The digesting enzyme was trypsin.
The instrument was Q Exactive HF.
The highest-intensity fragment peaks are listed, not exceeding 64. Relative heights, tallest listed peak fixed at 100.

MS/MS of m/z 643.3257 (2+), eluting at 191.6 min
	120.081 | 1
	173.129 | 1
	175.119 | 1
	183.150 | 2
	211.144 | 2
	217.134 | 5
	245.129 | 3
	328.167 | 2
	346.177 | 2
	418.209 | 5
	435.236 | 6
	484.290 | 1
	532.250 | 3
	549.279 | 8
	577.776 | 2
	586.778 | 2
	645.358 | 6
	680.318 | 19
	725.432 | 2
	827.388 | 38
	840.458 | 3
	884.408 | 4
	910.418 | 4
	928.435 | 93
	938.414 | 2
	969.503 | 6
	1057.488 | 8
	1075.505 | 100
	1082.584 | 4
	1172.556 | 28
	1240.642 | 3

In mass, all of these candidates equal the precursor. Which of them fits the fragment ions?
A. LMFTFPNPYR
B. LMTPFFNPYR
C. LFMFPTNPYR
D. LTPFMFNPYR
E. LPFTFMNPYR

E: LPFTFMNPYR. Series b and y, matched ions: 6 for A, 7 for B, 5 for C, 6 for D and 10 for E.

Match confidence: confident, 99%
Peaks accounted for:
175.119 → y1
435.236 → y3
549.279 → y4
680.318 → y5
827.388 → y6
928.435 → y7
1075.505 → y8
1172.556 → y9
586.778 → y9^2+
211.144 → b2
418.209 → y3-17
532.250 → y4-17
910.418 → y7-18
1057.488 → y8-18
577.776 → y9-18^2+
183.150 → a2
217.134 → int(PF-28)
245.129 → int(PF)
328.167 → int(PFT-18)
346.177 → int(PFT)
120.081 → imm F